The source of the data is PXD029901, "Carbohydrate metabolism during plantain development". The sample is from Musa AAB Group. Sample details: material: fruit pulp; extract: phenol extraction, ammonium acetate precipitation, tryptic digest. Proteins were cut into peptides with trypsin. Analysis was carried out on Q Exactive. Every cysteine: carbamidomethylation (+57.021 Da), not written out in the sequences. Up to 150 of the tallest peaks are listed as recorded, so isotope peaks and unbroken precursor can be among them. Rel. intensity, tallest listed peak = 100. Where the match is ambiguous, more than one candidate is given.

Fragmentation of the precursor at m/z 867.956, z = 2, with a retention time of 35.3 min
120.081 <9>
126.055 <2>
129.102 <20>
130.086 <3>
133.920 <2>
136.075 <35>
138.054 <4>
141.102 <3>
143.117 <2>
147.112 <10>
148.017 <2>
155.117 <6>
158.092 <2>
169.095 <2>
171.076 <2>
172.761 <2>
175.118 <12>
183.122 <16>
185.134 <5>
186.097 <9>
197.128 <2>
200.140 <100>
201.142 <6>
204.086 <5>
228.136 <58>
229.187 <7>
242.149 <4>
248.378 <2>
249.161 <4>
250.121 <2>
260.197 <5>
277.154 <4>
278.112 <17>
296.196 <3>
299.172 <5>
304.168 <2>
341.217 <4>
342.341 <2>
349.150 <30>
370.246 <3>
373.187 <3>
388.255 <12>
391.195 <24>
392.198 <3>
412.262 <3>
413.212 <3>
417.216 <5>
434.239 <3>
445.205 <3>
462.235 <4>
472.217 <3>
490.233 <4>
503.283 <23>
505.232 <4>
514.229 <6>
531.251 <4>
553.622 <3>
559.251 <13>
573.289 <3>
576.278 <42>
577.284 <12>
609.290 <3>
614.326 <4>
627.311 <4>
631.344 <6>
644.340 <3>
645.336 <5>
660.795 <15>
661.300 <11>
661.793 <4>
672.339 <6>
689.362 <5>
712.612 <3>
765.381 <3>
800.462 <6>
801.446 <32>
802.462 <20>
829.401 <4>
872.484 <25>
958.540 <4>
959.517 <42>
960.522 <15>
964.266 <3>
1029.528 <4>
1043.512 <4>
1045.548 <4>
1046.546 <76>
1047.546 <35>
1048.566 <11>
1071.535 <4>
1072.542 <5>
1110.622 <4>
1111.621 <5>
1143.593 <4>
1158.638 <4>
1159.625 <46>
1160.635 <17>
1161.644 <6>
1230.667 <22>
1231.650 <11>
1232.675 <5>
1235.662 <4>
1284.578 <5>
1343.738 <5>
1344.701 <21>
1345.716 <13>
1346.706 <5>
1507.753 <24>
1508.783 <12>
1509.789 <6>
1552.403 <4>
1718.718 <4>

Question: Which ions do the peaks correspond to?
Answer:
147.112 → y1 +K
260.197 → y2 +I
388.255 → y3 +Q
503.283 → y4 +N[Deamidated]
631.344 → y5 +Q
801.446 → y7 +GL
872.484 → y8 +A
959.517 → y9 +S
1046.546 → y10 +S
1159.625 → y11 +L
1230.667 → y12 +A
1344.701 → y13 +N
1507.753 → y14 +Y
228.136 → b2 +NI
391.195 → b3 +Y
576.278 → b5 +NA
689.362 → b6 +L
129.102 → y1-H2O
130.086 → y1-NH3
370.246 → y3-H2O
1029.528 → y10-NH3
373.187 → b3-H2O
559.251 → b5-NH3
672.339 → b6-NH3
200.140 → a2
242.149 → internal-LQ
249.161 → internal-IY-CO
277.154 → internal-IY
278.112 → internal-YN
299.172 → internal-NAL
349.150 → internal-YNA
462.235 → internal-IYNA
136.075 → imm Y
201.142 → a2 isotope
392.198 → b3 isotope
577.284 → b5 isotope
960.522 → y9 isotope
1047.546 → y10 isotope
1160.635 → y11 isotope
1161.644 → y11 2nd isotope
1345.716 → y13 isotope

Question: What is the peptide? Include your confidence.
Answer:
1. NIYNALSSAGLQN[Deamidated]QIK: near certain, 99%

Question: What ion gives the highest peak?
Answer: Peak m/z 200.140 -> a2: the first 2 residues (NI), charge 1+, minus CO.

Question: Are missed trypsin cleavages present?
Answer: None were missed.